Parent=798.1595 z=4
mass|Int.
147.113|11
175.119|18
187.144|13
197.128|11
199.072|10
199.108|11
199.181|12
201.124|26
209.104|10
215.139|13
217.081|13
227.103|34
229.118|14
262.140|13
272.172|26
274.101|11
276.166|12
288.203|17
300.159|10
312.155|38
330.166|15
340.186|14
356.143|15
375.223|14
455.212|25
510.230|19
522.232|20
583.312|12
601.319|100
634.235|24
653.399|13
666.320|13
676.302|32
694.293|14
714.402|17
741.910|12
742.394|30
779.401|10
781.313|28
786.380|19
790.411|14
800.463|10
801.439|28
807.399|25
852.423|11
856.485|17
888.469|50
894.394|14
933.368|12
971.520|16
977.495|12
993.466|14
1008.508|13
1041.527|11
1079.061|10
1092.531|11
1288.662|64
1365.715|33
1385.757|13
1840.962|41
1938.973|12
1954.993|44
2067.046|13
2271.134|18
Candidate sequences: {"HAVSDPSILDSLDLNENEREVLINNINR": "90%"}
Mods: none | Precursor error: +0.8 ppm | Bond coverage: 6 of 27 | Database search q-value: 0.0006 | Precursor neutral mass: 3188.609 Da | Stretches of unproven order: H1-A2, V3-D5, P6-I8, L9-L12, D13-E16, N17-N27
Peak identities: 1954.993 (y16); 676.302 (b7-H2O); 742.394 (y12^2); 807.399 (b8); 510.230 (b5); 175.119 (y1); 209.104 (b2); 779.401 (a8)

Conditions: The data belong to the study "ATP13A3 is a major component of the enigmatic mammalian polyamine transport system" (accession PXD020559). The sample was taken from Cricetulus griseus. The sample: strain: CHO cells; material: cells; extract: membrane fraction. The protein sample was treated with trypsin for digestion. The instrument was Q Exactive HF. Fragments with a clear isotope pattern were recalculated as singly charged ions.